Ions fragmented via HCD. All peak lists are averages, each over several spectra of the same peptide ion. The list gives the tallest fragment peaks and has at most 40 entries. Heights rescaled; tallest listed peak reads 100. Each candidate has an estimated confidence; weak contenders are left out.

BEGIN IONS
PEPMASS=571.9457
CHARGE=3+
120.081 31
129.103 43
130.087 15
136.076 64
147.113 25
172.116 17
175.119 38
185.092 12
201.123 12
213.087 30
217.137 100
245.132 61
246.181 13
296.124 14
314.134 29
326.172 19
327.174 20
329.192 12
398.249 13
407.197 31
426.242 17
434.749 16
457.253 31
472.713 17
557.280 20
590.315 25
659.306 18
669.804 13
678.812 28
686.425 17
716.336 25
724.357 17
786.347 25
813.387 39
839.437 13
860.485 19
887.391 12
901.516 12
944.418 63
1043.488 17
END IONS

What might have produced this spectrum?
MLLPDTVGTGGDSHT[Carbamidomethyl]R, high

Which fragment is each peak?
{"y1": 175.12, "y4": 557.28, "y7": 786.35, "y8": 887.39, "y9": 944.42, "y9²⁺": 472.71, "y10": 1043.49, "y13²⁺": 678.81, "b2": 245.13, "y13-H2O²⁺": 669.80, "a2": 217.14, "internal PDT-H2O": 296.12, "internal PDT": 314.13, "internal LPD": 326.17}